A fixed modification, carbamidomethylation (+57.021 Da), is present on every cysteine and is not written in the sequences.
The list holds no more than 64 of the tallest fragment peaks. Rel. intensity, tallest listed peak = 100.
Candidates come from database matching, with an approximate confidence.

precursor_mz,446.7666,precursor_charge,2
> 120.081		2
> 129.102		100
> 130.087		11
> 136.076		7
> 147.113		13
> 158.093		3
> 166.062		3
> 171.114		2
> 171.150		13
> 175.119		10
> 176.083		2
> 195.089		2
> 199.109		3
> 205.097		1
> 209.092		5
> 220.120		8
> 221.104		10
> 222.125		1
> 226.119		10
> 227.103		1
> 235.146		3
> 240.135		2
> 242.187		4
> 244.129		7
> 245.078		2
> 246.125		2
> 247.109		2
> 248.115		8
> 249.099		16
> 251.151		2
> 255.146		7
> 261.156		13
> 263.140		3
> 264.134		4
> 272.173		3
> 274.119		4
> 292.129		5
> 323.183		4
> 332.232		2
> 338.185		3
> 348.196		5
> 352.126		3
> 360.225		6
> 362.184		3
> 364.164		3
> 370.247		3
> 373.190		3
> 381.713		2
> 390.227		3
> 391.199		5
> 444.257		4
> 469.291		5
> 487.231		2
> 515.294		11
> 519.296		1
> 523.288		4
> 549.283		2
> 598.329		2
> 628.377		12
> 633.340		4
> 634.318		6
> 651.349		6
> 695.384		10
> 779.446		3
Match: LKQYVNK
Est. probability: 99%
Modifications: none | Elemental formula: C41H69N11O11 | Share of listed intensity explained: 50% | Species: Treponema denticola | Order not shown by the fragments: none
Ion assignments: 129.102 [y1-18] | 130.087 [y1-17] | 136.076 [imm. Y] | 147.113 [y1] | 242.187 [b2] | 244.129 [y2-17] | 261.156 [y2] | 360.225 [y3] | 370.247 [b3] | 381.713 [y6-17^2] | 390.227 [y6^2] | 391.199 [int QYV] | 515.294 [b4-18] | 519.296 [int KQYV] | 523.288 [y4] | 634.318 [y5-17] | 651.349 [y5] | 779.446 [y6]

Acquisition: Species sampled: Treponema denticola ATCC 35405. Experimental condition: strain: ATCC 35405. Proteolysis: trypsin. How were the spectra acquired? On Q Exactive, using HCD.